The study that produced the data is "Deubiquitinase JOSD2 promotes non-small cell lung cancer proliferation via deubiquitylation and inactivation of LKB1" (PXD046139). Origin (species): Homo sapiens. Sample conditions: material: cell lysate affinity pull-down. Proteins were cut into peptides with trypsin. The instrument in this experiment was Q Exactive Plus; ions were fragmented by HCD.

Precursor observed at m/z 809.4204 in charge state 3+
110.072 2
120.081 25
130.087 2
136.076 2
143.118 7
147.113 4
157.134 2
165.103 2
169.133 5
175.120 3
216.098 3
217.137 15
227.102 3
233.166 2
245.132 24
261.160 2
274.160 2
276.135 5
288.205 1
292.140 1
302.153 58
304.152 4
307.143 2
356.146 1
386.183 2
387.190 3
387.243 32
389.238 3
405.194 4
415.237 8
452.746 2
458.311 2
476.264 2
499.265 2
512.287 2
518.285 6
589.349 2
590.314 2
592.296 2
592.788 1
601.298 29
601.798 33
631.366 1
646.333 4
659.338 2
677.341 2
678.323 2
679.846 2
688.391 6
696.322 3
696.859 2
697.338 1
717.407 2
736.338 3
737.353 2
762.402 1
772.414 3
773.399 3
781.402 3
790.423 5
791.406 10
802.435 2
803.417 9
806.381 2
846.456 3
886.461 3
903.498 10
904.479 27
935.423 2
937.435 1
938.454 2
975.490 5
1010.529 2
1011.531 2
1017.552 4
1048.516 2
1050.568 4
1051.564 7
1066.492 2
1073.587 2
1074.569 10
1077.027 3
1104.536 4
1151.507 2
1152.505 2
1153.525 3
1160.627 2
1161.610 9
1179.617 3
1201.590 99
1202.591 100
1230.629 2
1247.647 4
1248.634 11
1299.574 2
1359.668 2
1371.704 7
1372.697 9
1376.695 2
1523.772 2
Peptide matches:
1) GPHLANSILFQSSGLTN(+0.98)GIIEEK - 99%
Modifications: deamidation on N17
Elemental formula: C107H172N28O36
Matched intensity: 24%
Bonds covered: 18 of 22
Taxon: Homo sapiens
Neutral mass: 2425.239 Da
Annotation: 147.113: y1, 405.194: y3, 518.285: y4, 631.366: y5, 688.391: y6, 803.417: y7, 904.479: y8, 1017.552: y9, 1074.569: y10, 1161.610: y11, 1248.634: y12, 1376.695: y13, 1523.772: y14, 292.140: b3, 476.264: b5, 590.314: b6, 677.341: b7, 790.423: b8, 903.498: b9, 1050.568: b10, 1011.531: b20++, 130.087: y1-NH3, 387.190: y3-H2O, 1230.629: y12-H2O, 1359.668: y13-NH3, 679.846: y13-H2O++, 659.338: b7-H2O, 772.414: b8-H2O, 773.399: b8-NH3, 886.461: b9-NH3, 1160.627: b11-H2O, 1247.647: b12-H2O, 696.859: b14-NH3++, 110.072: imm H, 120.081: imm F